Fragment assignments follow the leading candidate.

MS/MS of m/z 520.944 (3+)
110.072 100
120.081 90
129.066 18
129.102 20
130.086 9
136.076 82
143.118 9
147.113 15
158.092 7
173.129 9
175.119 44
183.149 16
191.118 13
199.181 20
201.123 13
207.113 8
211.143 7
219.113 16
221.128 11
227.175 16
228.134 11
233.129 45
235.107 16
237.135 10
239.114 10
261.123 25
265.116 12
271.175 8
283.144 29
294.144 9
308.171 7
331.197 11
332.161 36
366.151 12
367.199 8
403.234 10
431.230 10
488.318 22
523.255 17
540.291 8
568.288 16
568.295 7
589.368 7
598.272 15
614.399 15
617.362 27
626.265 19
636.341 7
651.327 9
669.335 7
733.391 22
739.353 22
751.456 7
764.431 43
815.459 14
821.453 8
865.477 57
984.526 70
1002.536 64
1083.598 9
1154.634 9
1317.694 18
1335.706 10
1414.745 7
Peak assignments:
175.12: y1 +R
488.32: y4 +TVL
617.36: y5 +E
764.43: y6 +F
865.48: y7 +T
1002.54: y8 +H
1335.71: y11 +YAV
129.07: b2 +GA
158.09: y1-NH3
271.18: y2-NH3
984.53: y8-H2O
1083.60: y9-H2O
1154.63: y10-H2O
1317.69: y11-H2O
1414.75: y12-H2O
173.13: internal-TV-CO
201.12: internal-TV
207.11: internal-YA-CO
233.13: internal-PY-CO
235.11: internal-YA
237.14: internal-VH
239.11: internal-HT
261.12: internal-PY
308.17: internal-AVH
332.16: internal-APY
431.23: internal-PYAV
568.29: internal-PYAVH
669.34: internal-PYAVHT
110.07: H immonium
120.08: F immonium
136.08: Y immonium
Putative IDs:
  GAPYAVHTFETVLR (high, 99%)
Calculated monoisotopic mass: 1559.8096 Da | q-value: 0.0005 | Neutral mass: 1559.810 Da

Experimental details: Species in the dataset: Spodoptera frugiperda and Trichoplusia ni. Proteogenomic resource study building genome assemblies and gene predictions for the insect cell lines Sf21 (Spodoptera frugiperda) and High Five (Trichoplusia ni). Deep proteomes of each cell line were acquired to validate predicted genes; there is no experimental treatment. Proteins were proteolysed with trypsin. Multiply charged fragments may be listed at their singly charged m/z, since the data were charge-deconvoluted.